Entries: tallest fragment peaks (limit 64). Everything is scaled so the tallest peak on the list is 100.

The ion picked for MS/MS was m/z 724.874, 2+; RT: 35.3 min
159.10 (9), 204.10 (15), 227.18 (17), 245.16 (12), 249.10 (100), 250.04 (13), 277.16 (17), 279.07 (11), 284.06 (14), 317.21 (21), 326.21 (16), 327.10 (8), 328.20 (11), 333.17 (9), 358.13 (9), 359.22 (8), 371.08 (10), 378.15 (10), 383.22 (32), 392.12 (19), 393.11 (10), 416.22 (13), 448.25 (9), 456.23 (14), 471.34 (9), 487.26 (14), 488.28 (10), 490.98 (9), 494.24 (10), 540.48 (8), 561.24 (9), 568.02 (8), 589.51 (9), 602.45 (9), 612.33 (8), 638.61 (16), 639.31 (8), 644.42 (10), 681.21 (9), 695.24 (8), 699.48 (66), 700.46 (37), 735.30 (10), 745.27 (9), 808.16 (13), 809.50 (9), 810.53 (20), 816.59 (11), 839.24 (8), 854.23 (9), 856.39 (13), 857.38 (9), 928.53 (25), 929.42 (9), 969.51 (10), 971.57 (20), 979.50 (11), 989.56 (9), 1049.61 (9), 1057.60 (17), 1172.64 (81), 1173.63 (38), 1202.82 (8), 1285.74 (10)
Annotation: [(159.10, "imm. W"), (204.10, "y(2)+"), (249.10, "a(2)+"), (277.16, "b(2)+"), (317.21, "y(3)+"), (392.12, "b(3)+"), (416.22, "y(4)+"), (602.45, "y(5)+"), (699.48, "y(6)+"), (700.46, "y(6)+ isotope"), (928.53, "y(8)+"), (929.42, "y(8)+ isotope"), (1057.60, "y(9)+"), (1172.64, "y(10)+"), (1173.63, "y(10)+ isotope"), (1285.74, "y(11)+")]
Best hit: YIDETQPWVLGK
ID confidence: 99%
Elemental formula: C68H101N15O20; Matched intensity: 47%; Cleavages seen: 9 of 11; Stretches of unproven order: T5-Q6, G11-K12

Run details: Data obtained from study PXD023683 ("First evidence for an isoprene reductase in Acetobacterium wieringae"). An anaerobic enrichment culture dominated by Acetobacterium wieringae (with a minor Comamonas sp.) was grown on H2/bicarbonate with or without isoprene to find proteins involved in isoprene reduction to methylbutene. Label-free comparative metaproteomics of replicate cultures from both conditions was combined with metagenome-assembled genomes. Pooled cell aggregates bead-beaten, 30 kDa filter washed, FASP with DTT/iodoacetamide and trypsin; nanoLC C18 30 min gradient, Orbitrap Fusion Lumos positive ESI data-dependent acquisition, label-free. Sample details: organism: enrichment culture (Acetobacterium wieringae and Comamonas sp.); material: cells; medium: H2/bicarbonate minimal medium; treatment: isoprene; time: 10 days. Cleaved with trypsin. The instrument in this experiment was Orbitrap Fusion Lumos; ions were fragmented by HCD. Fragment masses are of low resolution, good to about 0.5 m/z.